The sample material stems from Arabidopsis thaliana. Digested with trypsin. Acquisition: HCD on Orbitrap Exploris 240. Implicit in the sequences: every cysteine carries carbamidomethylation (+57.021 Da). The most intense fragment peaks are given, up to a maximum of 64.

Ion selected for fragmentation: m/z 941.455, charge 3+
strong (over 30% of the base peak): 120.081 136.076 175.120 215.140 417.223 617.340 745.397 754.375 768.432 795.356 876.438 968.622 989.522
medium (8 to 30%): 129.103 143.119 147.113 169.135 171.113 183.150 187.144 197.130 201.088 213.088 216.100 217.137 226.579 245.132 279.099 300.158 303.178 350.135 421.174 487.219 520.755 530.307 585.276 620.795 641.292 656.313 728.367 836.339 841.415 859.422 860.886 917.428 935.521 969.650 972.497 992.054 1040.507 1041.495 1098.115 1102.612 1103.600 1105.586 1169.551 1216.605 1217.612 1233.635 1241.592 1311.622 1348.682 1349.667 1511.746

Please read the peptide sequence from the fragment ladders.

Precursor m/z = 941.455, charge = 3+, neutral mass = 2821.343 Da.

y series read C-terminus first; origin at water plus a proton (19.018):
y1 175.120: +156.102 = R
y2 303.178: +128.058 = Q
y3 417.223: +114.045 = N
y4 530.307: +113.084 = L/I
y5 617.340: +87.033 = S
y6 745.397: +128.057 = Q
y7 876.438: +131.041 = M
y8 989.522: +113.084 = L/I
y9 1102.612: +113.090 = L/I
y10 1233.635: +131.023 = M
y11 1348.682: +115.047 = D
y12 1511.746: +163.064 = Y
Mass difference, last y ion to MH+: 1310.60 = a gap of unknown composition

b series, N-terminal end first, starting from the mass of a proton (1.007):
b? 641.292: +640.285 = a gap of unknown composition
b? 754.375: +113.083 = L/I
b? 841.415: +87.040 = S
b? 1040.507: +199.092 = perhaps A + Q (order unknown)
b? 1169.551: +129.044 = E
b? 1311.622: +142.071 = tentatively A + A

What the steps support is {640.285}LS{199.092}E{142.071}YDMLLMQSLNQR; they leave the rest open. L is written for L/I.

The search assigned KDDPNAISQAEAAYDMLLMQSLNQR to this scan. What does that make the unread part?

Gap 640.285 -> KDDPNA (640.282)
Gap 199.092 -> QA (199.096)
Gap 142.071 -> AA (142.074)
Peptide mass: 2821.337 Da (calculated).

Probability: 0.99
Explained peaks: 175.120 = y1 +R, 303.178 = y2 +Q, 417.223 = y3 +N, 530.307 = y4 +L, 617.340 = y5 +S, 745.397 = y6 +Q, 876.438 = y7 +M, 989.522 = y8 +L, 1102.612 = y9 +L, 1233.635 = y10 +M, 1348.682 = y11 +D, 1511.746 = y12 +Y, 641.292 = b6, 754.375 = b7 +I, 841.415 = b8 +S, 1040.507 = b10 +QA, 520.755 = b10++, 1169.551 = b11 +E, 585.276 = b11++, 620.795 = b12++ +A, 1311.622 = b13 +A, 656.313 = b13++, 795.356 = b15++ +YD, 860.886 = b16++ +M, 917.428 = b17++ +L, 728.367 = y6-NH3, 859.422 = y7-NH3, 972.497 = y8-NH3, 1216.605 = y10-NH3, 201.088 = AE internal, 213.088 = DP internal, 216.100 = SQ internal, 217.137 = ML-CO internal, 245.132 = ML internal, 279.099 = YD internal, 350.135 = AYD internal, 421.174 = AAYD internal, 136.076 = Y immonium